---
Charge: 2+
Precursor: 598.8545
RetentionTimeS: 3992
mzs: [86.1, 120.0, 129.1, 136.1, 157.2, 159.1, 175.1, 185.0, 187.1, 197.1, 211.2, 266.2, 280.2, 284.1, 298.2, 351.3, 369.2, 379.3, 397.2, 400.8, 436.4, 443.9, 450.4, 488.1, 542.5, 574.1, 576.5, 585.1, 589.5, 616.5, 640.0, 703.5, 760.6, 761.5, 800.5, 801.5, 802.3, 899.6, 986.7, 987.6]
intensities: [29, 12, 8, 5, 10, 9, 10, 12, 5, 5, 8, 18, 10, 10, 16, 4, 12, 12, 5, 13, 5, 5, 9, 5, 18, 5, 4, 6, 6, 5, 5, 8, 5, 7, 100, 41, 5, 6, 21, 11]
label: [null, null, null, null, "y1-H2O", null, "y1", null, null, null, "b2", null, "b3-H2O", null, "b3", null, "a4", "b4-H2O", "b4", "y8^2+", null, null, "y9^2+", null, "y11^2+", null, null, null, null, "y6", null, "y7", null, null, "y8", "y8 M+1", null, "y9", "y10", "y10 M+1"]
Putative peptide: LPSVPSLASGIR
Match confidence: 99%
Formula: C53H93N15O16 | Calculated monoisotopic mass: 1195.6925 Da | Mass error: +1.6 ppm | Bonds covered: 7 of 11 | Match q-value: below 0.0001 | Organism: Toxoplasma gondii | Measured neutral mass: 1195.694 Da | Residues whose order the peaks leave open: L7-I11

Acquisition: The sample under study is from Toxoplasma gondii. The digesting enzyme was trypsin. The instrument used was Orbitrap Eclipse. MS2 resolution: low (0.5 m/z tolerance).